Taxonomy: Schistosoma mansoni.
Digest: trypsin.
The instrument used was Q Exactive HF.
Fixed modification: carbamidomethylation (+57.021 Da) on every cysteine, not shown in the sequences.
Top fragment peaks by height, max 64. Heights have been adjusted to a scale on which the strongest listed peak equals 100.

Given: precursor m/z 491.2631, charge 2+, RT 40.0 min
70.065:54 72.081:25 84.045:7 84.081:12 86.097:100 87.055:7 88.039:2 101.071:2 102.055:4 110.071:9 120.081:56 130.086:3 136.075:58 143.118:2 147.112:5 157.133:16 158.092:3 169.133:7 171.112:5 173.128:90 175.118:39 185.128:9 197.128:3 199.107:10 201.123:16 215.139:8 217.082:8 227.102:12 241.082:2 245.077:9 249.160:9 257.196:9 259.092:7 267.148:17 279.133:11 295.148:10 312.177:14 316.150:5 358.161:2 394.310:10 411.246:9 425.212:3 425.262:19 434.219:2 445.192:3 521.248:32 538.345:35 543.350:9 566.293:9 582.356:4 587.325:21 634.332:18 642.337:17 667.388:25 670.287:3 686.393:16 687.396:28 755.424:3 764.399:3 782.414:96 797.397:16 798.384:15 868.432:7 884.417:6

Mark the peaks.
175.118 y(1) +R, 434.219 y(3) +CV, 521.248 y(4) +S, 634.332 y(5) +I, 797.397 y(6) +Y, 868.432 y(7) +A, 185.128 b(2) +LA, 158.092 y(1)-NH3, 157.133 a(2), 72.081 immonium V, 86.097 immonium L/I, 136.075 immonium Y

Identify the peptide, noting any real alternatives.
LAYISCVR (confidence 99%)
Likely co-fragmented peptide: SLDELIHR, charge 2, m/z 491.77; its peaks: 201.123 b(2), 312.177 y(2), 316.150 b(3), 425.262 y(3), 445.192 b(4), 538.345 y(4), 667.388 y(5), 782.414 y(6)